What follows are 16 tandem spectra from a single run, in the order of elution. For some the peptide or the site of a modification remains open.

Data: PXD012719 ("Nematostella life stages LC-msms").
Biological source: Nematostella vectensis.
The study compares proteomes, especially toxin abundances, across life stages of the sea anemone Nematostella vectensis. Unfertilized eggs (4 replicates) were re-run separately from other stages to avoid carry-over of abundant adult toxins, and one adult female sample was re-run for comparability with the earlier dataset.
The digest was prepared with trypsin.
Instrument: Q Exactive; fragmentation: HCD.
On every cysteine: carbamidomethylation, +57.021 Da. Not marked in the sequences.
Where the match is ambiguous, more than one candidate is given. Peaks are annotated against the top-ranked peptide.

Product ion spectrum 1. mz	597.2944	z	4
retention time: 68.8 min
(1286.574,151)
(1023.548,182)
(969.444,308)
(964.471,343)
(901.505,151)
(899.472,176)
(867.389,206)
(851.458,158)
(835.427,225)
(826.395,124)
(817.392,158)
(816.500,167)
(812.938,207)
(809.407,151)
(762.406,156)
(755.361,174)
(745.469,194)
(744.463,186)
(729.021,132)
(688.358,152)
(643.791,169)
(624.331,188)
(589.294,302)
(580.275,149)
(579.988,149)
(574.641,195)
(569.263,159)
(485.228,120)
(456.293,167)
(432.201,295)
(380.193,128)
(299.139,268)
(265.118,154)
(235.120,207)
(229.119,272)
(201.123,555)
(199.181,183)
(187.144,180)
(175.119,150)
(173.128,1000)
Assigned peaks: {"y1 +R": 175.119, "y3 +PC": 432.201, "y4 +H": 569.263, "y6 +SV": 755.361, "y7 +A": 826.395, "y11": 1286.574, "y11++": 643.791, "y14++ +PHL": 817.392, "y19+++": 729.021, "b2 +TV": 201.123, "a2": 173.128}
Suggested sequence: TVTIEAHPHLPMTMASVHPCR picked at isotope +1 (0.90)
PTMs: only the fixed ones; Bond coverage: 8 of 20

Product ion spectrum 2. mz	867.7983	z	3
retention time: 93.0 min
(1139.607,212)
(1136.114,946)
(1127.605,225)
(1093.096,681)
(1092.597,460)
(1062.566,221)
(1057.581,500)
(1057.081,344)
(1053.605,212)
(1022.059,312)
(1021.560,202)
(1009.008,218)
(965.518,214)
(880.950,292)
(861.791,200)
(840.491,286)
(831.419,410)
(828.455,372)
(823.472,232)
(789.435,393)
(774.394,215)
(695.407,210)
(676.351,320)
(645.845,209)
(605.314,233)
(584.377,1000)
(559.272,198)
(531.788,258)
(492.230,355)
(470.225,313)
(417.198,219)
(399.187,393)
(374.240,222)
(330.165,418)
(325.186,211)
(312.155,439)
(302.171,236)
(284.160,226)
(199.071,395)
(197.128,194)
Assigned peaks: {"y3 +NLK": 374.240, "y5 +PL": 584.377, "y7 +QQ": 840.491, "y9 +NV": 1053.605, "y17++": 1021.560, "y18++ +A": 1057.081, "y19++ +A": 1092.597, "y20++ +S": 1136.114, "y6-NH3": 695.407, "y7-NH3": 823.472, "y20-NH3++": 1127.605, "p-H2O+++": 861.791, "internal PLN": 325.186, "y17++ iso1": 1022.059, "y18++ iso1": 1057.581, "y19++ iso1": 1093.096}
Suggested sequence: [Carbamyl]-SSLSAAIRPHIDQENVQQPLNLK (0.30); else another sequence or form (0.70)

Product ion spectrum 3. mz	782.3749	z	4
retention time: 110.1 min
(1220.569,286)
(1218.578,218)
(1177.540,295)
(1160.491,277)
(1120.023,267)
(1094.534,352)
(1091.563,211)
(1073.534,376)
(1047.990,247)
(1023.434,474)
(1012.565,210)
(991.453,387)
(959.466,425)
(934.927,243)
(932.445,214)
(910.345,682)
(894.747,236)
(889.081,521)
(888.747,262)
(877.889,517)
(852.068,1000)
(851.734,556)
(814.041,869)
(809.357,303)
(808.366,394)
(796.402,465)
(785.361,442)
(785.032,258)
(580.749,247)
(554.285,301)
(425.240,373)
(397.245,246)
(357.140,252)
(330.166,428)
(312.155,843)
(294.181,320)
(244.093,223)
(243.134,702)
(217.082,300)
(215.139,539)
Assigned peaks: {"y7": 910.345, "y8 +L": 1023.434, "y9 +H": 1160.491, "y9++": 580.749, "y13++": 809.357, "y14++ +H": 877.889, "y16++ +NL": 991.453, "y17++ +L": 1047.990, "y19++ +GS": 1120.023, "y20+++ +N": 785.032, "y21++ +S": 1220.569, "y21+++": 814.041, "y22+++ +L": 851.734, "y23+++ +E": 894.747, "y24+++ +L": 932.445, "b2 +ES": 217.082, "b3 +I": 330.166, "b3-H2O": 312.155, "b4-H2O": 425.240, "b5-H2O": 554.285, "internal TL": 215.139, "internal LE": 243.134, "y20+++ iso1": 785.361, "y22+++ iso1": 852.068}
Suggested sequence: ESILELSNGSLNLHDTLQHLCETCGQR picked at isotope +2 (0.55); else ESILELSN[Deamidated]GSLNLHDTLQHLCETCGQR picked at isotope +1 (0.45)
A deamidated peptide is hard to tell from a heavier isotope of the unmodified one.

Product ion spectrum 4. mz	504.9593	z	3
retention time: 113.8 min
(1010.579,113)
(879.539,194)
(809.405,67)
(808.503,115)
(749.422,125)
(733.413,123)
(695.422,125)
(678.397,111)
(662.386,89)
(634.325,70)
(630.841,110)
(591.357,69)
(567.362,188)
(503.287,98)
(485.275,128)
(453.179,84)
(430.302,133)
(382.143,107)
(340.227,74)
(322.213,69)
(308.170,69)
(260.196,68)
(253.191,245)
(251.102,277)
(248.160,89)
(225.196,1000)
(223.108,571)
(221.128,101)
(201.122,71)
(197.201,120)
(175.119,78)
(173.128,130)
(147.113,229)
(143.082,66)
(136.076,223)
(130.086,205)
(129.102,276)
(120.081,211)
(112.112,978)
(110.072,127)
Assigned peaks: {"y1 +K": 147.113, "y2 +I": 260.196, "y4 +GL": 430.302, "y5 +H": 567.362, "y6 +Q": 695.422, "y7 +I": 808.503, "y8 +A": 879.539, "y9 +M": 1010.579, "y11++ +SY": 630.841, "b2 +[Delta:H(2)C(2)]-II": 253.191, "b3 +S": 340.227, "b4 +Y": 503.287, "b5 +M": 634.325, "y1-H2O": 129.102, "y1-NH3": 130.086, "y6-NH3": 678.397, "b3-H2O": 322.213, "b4-H2O": 485.275, "a1": 112.112, "a2": 225.196, "internal IS-CO": 173.128, "internal IS": 201.122, "internal SY-CO": 223.108, "internal SY": 251.102, "internal HGL": 308.170, "internal SYM": 382.143, "internal SYMA": 453.179, "H immonium": 110.072, "Y immonium": 136.076}
Suggested sequence: [Delta:H(2)C(2)]-IISYMAIQHGLIK (0.85); else another sequence or form (0.15)
PTMs: an acetaldehyde adduct on the N-terminus; Mass error: +1.8 ppm; Bond coverage: 10 of 12

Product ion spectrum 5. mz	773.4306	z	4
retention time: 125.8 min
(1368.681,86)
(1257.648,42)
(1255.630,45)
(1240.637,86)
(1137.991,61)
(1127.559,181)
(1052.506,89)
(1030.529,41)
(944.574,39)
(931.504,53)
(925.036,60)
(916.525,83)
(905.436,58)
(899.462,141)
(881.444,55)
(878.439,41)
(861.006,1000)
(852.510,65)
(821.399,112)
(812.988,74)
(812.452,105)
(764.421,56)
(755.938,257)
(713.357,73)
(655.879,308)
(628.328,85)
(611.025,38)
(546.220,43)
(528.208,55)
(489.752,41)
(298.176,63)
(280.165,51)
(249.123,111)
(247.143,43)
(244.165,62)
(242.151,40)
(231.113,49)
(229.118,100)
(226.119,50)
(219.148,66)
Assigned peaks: {"y12++": 655.879, "y14++ +SL": 755.938, "y16++ +PL": 861.006, "y17++ +Q": 925.036, "b2 +VF": 247.143, "b6": 713.357, "b8 +VS": 899.462, "b10 +PM": 1127.559, "b11 +L": 1240.637, "y17-NH3++": 916.525, "b8-H2O": 881.444, "b9-H2O++": 489.752, "a2": 219.148, "internal QP": 226.119, "internal LD": 229.118, "internal FT-H2O": 231.113, "internal LQ": 242.151, "internal FT": 249.123, "internal PLS-H2O": 280.165, "internal PLS": 298.176}
Suggested sequence: VFTLDHVSPMLQPLSLPQGLTVAEALRR picked at isotope +2 (0.90)
PTMs: none; Bond coverage: 8 of 27

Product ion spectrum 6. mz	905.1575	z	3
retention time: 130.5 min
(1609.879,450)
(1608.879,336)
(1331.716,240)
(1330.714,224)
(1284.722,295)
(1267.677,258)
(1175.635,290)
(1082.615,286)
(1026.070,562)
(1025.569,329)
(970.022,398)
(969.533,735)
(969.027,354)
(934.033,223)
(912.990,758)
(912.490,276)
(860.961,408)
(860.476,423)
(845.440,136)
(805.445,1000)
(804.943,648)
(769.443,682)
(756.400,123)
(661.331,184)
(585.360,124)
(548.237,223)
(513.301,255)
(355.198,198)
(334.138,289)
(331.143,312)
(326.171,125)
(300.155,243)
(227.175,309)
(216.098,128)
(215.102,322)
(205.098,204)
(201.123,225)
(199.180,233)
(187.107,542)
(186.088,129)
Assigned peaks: {"y5": 585.360, "y7 +PS": 769.443, "y15": 1608.879, "y15++": 804.943, "y17++ +SQ": 912.490, "y18++ +L": 969.027, "y19++ +L": 1025.569, "b2 +DV": 215.102, "b5 +FGE": 548.237, "b7-H2O": 756.400, "a2": 187.107, "internal GEL": 300.155, "internal PID": 326.171, "internal FGE": 334.138, "y15++ iso1": 805.445, "y17++ iso1": 912.990, "y18++ iso1": 969.533, "y19++ iso1": 1026.070, "y15 iso1": 1609.879}
Suggested sequence: DVFGELLLSQPIDSGKELPSPEVLK picked at isotope +3 (0.60); else DVFGELLLSQ[Deamidated]PIDSGKELPSPEVLK picked at isotope +2 (0.30)
A deamidated peptide is hard to tell from a heavier isotope of the unmodified one.

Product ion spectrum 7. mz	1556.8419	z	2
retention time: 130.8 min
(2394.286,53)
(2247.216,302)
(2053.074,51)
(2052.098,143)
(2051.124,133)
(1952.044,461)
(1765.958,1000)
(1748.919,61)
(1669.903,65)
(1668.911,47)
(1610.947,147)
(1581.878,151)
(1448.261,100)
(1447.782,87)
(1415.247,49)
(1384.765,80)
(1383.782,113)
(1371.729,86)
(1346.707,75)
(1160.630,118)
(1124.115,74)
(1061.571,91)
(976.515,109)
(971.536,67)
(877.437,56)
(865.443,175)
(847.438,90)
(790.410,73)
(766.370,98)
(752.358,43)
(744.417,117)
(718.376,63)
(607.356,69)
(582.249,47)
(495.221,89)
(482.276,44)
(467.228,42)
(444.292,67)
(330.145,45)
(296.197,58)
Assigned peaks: {"y4": 444.292, "y5 +Y": 607.356, "y6 +H": 744.417, "y8 +NI": 971.536, "y12": 1383.782, "y14 +PT": 1581.878, "y15 +S": 1668.911, "y16 +P": 1765.958, "y17 +W": 1952.044, "y17++": 976.515, "y18 +V": 2051.124, "y20 +PV": 2247.216, "y20++": 1124.115, "y21 +F": 2394.286, "b7": 718.376, "b8 +F": 865.443, "b10 +PV": 1061.571, "b11 +V": 1160.630, "b12 +W": 1346.707, "y16-NH3": 1748.919, "b8-H2O": 847.438, "internal PVV": 296.197, "internal PVVW": 482.276, "internal PSYF": 495.221, "y15 iso1": 1669.903}
Suggested sequence: LAVSPSYFPVVWPSPTPTTLNIHYGVLR picked at isotope +1 (0.90)
PTMs: none; Bond coverage: 12 of 27

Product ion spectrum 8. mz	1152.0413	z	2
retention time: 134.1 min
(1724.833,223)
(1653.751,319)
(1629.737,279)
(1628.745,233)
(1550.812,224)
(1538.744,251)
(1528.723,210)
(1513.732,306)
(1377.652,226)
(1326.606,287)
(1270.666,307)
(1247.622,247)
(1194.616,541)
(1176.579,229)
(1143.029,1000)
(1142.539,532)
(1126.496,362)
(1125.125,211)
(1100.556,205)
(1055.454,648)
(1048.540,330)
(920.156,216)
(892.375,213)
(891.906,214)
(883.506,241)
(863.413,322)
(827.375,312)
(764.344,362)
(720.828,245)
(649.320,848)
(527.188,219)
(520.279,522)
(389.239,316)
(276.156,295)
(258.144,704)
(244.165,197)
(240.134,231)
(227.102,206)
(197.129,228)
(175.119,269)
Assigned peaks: {"y2 +EK": 276.156, "y3 +L": 389.239, "y4 +M": 520.279, "y5 +E": 649.320, "y6 +D": 764.344, "y7 +V": 863.413, "y10 +EAI": 1176.579, "y11 +A": 1247.622, "y13 +HE": 1513.732, "y14 +D": 1628.745, "b10": 1055.454, "b11 +A": 1126.496, "b15": 1538.744, "b16 +D": 1653.751, "b16++": 827.375, "b17++ +E": 891.906, "y2-H2O": 258.144, "y15-NH3": 1724.833, "p-H2O++": 1142.539, "p-NH3++": 1143.029, "y14 iso1": 1629.737}
Suggested sequence: AGGNNFLDHEAEAIVDEMLEK picked at isotope +1 (0.99)
PTMs: none; Bond coverage: 10 of 20

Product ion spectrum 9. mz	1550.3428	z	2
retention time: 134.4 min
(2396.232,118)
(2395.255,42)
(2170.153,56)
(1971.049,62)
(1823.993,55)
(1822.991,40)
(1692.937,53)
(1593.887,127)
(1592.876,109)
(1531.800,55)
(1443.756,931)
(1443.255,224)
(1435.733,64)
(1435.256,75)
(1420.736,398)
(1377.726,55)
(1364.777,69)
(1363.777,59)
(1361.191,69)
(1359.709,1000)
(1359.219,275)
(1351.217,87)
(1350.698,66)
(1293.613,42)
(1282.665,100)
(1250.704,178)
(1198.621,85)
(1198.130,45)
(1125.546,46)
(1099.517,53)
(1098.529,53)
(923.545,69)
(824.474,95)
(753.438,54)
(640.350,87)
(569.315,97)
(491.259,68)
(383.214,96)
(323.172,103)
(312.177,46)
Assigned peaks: {"y2 +HR": 312.177, "y3 +A": 383.214, "y5 +SV": 569.315, "y6 +A": 640.350, "y7 +L": 753.438, "y8 +A": 824.474, "y9 +V": 923.545, "y13": 1250.704, "y14 +I": 1363.777, "y16 +TQ[Deamidated]": 1593.887, "y17 +V": 1692.937, "y18 +M": 1823.993, "y19 +F": 1971.049, "y21 +AQ": 2170.153, "y23 +PE": 2396.232, "y23++": 1198.621, "y25++ +PA": 1282.665, "y27++ +PG": 1359.709, "y29++ +PA": 1443.756, "y27-H2O++": 1350.698, "y29-NH3++": 1435.256, "internal PAPG": 323.172, "internal PAPGPA": 491.259, "y14 iso1": 1364.777}
Suggested sequence: IVPAPGPAPEAQFMVTQ[Deamidated]IGGNVVALASVAHR picked at isotope +1 (0.80); else IVPAPGPAPEAQFMVTQIGGNVVALASVAHR picked at isotope +2 (0.05)
A deamidated peptide is hard to tell from a heavier isotope of the unmodified one.

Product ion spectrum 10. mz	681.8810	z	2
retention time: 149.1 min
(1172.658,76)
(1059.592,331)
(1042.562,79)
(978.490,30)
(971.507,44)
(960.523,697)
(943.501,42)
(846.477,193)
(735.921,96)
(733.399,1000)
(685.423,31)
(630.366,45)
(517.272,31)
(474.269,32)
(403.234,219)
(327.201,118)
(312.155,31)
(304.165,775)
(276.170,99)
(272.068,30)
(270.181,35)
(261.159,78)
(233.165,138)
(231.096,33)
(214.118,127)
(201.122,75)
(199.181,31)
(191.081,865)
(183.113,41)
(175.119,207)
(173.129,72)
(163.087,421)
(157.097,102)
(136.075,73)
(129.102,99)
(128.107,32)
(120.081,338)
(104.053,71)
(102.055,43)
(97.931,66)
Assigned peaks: {"y1 +R": 175.119, "y6": 733.399, "y7 +L": 846.477, "y8 +N": 960.523, "y9 +V": 1059.592, "b1 +[Carbamyl]-F": 191.081, "b2 +I": 304.165, "b3 +V": 403.234, "b4 +N": 517.272, "b5 +L": 630.366, "y8-NH3": 943.501, "y9-NH3": 1042.562, "b8-NH3": 971.507, "a1": 163.087, "a2": 276.170, "internal TV-CO": 173.129, "internal TV-H2O": 183.113, "internal TV": 201.122, "internal VN": 214.118, "internal IVN": 327.201, "F immonium": 120.081}
Suggested sequence: [Carbamyl]-FIVNLPNFTVR (0.90)
PTMs: carbamylation on the N-terminus; Mass error: +1.4 ppm; Bond coverage: 6 of 10

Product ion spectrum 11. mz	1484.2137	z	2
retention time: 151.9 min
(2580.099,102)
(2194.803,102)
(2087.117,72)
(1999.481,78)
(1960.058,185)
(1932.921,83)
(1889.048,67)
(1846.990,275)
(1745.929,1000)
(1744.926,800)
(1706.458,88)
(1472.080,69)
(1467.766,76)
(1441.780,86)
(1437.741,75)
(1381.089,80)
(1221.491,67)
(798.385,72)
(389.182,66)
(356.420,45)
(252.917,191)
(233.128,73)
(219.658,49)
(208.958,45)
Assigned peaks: {"y7": 798.385, "y14": 1437.741, "y17 +PPL": 1744.926, "b10": 1221.491, "y17 iso1": 1745.929}
Suggested sequence: ATDDDYYYLTPPLGLLAGEVSAGCLYK picked at isotope +2 (0.60); else another sequence or form (0.40)

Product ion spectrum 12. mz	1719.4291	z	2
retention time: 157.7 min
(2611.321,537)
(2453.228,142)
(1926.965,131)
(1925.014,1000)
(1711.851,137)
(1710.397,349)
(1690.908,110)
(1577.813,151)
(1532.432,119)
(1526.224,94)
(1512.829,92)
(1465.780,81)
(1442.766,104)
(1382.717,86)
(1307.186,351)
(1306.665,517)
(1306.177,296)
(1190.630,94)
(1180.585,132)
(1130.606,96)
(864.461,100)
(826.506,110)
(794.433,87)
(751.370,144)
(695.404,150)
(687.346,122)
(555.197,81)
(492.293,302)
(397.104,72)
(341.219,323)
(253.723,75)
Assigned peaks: {"y4": 492.293, "y7 +SGD": 751.370, "y8 +L": 864.461, "y11 +GCV": 1180.585, "y15": 1577.813, "y16 +L": 1690.908, "y18 +PH": 1925.014, "y24": 2611.321, "y24++": 1306.177, "b3 +NIL": 341.219, "b8": 826.506, "b14": 1512.829, "b7-H2O": 695.404, "p-NH3++": 1710.397, "internal PYVNNV": 687.346}
Suggested sequence: NILITSALPYVNNVPHLGNIIGCVLSGDVFAR picked at isotope +1 (0.90)
PTMs: only the fixed ones; Bond coverage: 9 of 31

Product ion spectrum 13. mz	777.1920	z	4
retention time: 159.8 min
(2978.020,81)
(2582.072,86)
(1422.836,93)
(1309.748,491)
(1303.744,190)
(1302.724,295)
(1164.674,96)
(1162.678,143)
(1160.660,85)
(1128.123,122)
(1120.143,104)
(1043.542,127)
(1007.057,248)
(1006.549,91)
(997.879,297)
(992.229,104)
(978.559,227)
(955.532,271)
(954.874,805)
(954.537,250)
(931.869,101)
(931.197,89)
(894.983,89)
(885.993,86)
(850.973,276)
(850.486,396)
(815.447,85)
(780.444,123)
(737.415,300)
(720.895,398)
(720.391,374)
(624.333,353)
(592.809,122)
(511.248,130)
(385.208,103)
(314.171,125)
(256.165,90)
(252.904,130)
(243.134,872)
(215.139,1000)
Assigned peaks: {"y4": 511.248, "y5 +I": 624.333, "y6 +L": 737.415, "y8 +QL": 978.559, "y10 +AL": 1162.678, "y11 +F": 1309.748, "y12 +L": 1422.836, "y13++ +H": 780.444, "y22++": 1303.744, "y25+++ +AAL": 954.537, "b2 +LE": 243.134, "b3 +A": 314.171, "b4 +A": 385.208, "b18++": 1007.057, "y6-NH3": 720.391, "a2": 215.139, "internal AAL": 256.165, "y25+++ iso1": 954.874}
Suggested sequence: LEAALIPFRDFASLHLFALQLLINSYK picked at isotope +2 (0.99)
PTMs: none; Bond coverage: 13 of 26

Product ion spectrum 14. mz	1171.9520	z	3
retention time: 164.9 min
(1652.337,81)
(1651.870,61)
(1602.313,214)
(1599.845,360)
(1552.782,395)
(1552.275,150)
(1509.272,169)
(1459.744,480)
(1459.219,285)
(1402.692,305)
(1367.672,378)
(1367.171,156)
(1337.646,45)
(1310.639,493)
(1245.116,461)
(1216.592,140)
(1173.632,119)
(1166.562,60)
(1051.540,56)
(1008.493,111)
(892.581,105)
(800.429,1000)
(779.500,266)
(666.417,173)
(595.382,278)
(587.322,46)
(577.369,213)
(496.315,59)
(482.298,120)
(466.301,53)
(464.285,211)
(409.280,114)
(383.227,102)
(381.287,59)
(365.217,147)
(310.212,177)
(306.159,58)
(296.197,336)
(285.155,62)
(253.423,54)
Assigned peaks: {"y2 +MR": 306.159, "y9": 1173.632, "y9++": 587.322, "y13": 1599.845, "y13++": 800.429, "y21++": 1216.592, "y22++ +G": 1245.116, "y23++ +M": 1310.639, "y24++ +I": 1367.171, "y25++ +A": 1402.692, "y26++ +I": 1459.219, "y28++ +SV": 1552.275, "b3 +IPV": 310.212, "b4 +V": 409.280, "b5 +S": 496.315, "b6 +V": 595.382, "b8 +IA": 779.500, "b9 +I": 892.581, "b6-H2O": 577.369, "a4": 381.287, "internal PVV": 296.197, "internal PVVS": 383.227, "internal PVVSV": 482.298, "y24++ iso1": 1367.672, "y28++ iso1": 1552.782}
Suggested sequence: IPVVSVIAIMGTTEESAVDPLTDILELRNEMR picked at isotope +2 (0.90)
PTMs: none; Bond coverage: 12 of 31

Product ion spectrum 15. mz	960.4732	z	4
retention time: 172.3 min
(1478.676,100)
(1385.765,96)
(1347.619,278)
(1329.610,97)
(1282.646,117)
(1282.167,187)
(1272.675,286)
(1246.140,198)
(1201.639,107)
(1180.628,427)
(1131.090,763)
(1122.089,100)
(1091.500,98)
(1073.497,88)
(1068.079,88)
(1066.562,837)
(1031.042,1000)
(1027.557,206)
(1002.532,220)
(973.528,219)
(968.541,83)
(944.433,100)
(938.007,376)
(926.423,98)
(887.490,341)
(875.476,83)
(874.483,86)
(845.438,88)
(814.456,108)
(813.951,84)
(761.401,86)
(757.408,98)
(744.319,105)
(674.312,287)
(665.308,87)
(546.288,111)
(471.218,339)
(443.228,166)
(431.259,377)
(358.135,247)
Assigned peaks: {"y4": 431.259, "y5 +D": 546.288, "y8 +DAL": 845.438, "y9 +K": 973.528, "y11 +EV": 1201.639, "y12 +A": 1272.675, "y13 +L": 1385.765, "y14++ +Q": 757.408, "y15++ +L": 813.951, "y16++ +F": 887.490, "y17++ +T": 938.007, "y18++ +E": 1002.532, "y19++ +G": 1031.042, "y20++ +A": 1066.562, "y21++ +E": 1131.090, "y22++ +V": 1180.628, "y23++ +M": 1246.140, "b4": 358.135, "b5 +L": 471.218, "b8 +GDT": 744.319, "b10 +SL": 944.433, "b11 +F": 1091.500, "b14 +GQA": 1347.619, "b15 +M": 1478.676, "y21-H2O++": 1122.089, "b10-H2O": 926.423, "b11-H2O": 1073.497, "b14-H2O": 1329.610, "y15++ iso1": 814.456}
Suggested sequence: GGQDLGDTSLFGQAMVEAGETFLQLAEVKDALDANVK picked at isotope +1 (0.99)
PTMs: none; Bond coverage: 22 of 36

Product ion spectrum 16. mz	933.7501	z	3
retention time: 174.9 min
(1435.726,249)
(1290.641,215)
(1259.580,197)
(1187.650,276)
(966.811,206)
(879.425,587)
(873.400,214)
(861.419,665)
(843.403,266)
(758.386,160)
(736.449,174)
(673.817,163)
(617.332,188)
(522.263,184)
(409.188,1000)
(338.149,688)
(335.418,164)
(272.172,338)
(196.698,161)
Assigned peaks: {"y2 +PR": 272.172, "y5 +PFT": 617.332, "y11": 1259.580, "y12++ +S": 673.817, "b2 +[Carbamyl]-FF": 338.149, "b3 +A": 409.188, "b4 +I": 522.263, "y7-NH3": 843.403}
Suggested sequence: [Carbamyl]-FFAIQFFGECYSGPNMENPFTPR (0.40); else another sequence or form (0.60)